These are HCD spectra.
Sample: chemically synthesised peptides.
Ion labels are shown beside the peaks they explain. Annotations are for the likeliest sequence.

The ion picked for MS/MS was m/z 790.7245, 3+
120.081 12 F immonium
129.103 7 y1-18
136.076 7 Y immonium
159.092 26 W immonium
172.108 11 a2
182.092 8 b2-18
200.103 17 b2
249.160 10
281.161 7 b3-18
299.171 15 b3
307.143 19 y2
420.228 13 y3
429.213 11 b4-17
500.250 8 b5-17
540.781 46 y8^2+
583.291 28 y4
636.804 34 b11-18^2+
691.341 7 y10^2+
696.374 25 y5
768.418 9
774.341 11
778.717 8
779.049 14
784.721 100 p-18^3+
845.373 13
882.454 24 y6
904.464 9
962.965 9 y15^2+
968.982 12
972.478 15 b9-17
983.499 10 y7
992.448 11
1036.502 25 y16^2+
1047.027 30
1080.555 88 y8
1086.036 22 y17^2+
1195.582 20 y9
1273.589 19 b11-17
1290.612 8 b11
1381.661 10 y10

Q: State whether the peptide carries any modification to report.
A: Yes. To report: carbamidomethylation on C18.

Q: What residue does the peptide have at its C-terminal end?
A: K, lysine.

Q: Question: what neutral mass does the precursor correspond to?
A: Applying (m/z − 1.00728) × 3 yields 2369.152 Da.

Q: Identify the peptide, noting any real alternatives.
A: QAVFAKESQWDPTWLYLC[Carbamidomethyl]K (99%)